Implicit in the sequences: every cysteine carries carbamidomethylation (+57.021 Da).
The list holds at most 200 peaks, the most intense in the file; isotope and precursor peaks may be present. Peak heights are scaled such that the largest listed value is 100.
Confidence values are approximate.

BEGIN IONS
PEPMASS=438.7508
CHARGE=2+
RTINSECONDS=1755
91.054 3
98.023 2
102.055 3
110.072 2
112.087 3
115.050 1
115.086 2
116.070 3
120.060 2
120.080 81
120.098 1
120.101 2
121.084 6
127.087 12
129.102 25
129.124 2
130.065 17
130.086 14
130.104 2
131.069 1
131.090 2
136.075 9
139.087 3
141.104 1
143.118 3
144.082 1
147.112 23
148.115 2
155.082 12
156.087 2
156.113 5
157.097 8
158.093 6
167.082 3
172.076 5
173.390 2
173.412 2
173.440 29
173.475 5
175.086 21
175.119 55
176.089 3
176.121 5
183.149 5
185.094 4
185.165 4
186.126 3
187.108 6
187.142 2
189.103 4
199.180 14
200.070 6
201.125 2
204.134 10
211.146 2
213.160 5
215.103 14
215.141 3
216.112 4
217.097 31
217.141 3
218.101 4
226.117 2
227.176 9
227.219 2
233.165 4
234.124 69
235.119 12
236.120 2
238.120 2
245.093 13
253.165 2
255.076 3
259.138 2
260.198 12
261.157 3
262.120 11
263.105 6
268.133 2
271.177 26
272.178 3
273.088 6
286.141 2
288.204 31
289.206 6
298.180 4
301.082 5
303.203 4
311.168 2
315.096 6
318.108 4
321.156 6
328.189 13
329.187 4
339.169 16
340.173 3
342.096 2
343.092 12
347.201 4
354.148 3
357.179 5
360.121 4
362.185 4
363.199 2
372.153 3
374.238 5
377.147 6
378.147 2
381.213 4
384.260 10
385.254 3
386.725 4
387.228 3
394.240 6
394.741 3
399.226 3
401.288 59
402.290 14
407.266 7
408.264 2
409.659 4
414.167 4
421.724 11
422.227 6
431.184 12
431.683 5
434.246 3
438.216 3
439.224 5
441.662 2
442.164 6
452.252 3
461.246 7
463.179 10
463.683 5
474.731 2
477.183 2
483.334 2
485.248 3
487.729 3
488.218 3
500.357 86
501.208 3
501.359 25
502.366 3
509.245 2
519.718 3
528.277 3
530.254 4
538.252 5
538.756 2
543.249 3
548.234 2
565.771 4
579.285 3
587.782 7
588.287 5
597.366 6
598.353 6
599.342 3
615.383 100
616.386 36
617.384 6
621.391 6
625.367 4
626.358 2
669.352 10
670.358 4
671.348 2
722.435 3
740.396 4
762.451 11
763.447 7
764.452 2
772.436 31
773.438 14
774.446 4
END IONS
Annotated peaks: 175.119 y1 | 288.204 y2 | 401.288 y3 | 500.357 y4 | 615.383 y5 | 762.451 y6 | 262.120 b2 | 377.147 b3 | 158.093 y1-NH3 | 271.177 y2-NH3 | 384.260 y3-NH3 | 483.334 y4-NH3 | 598.353 y5-NH3 | 245.093 b2-NH3 | 360.121 b3-NH3 | 234.124 a2 | 185.165 VI-CO internal | 187.108 DV-CO internal | 199.180 II-CO internal | 213.160 VI internal | 215.103 DV internal | 227.176 II internal | 263.105 FD internal | 328.189 DVI internal | 112.087 imm R-NH3 | 120.080 imm F | 121.084 imm F 13C | 176.121 y1 13C | 272.178 y2-NH3 13C | 289.206 y2 13C | 378.147 b3 13C | 402.290 y3 13C | 501.359 y4 13C | 502.366 y4 13C2 | 616.386 y5 13C | 617.384 y5 13C2
Likeliest peptide: NFDVIIR
Estimated confidence: very strong
Modified residues: none; Chemical formula: C40H65N11O11; Calculated mass: 875.4865 Da; Error: +0.6 ppm; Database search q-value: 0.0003; From protein: Cytidylyltransferase (spsF, D5RFG0); Taxon: Fusobacterium nucleatum; Measured neutral mass: 875.487 Da

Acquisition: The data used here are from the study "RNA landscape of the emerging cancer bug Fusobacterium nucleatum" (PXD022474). This sample is of Fusobacterium nucleatum subsp. nucleatum ATCC 23726 origin. Sample conditions: strain: ATCC 23726. For digestion, trypsin was used. Note that the data were acquired on Orbitrap Fusion with HCD fragmentation.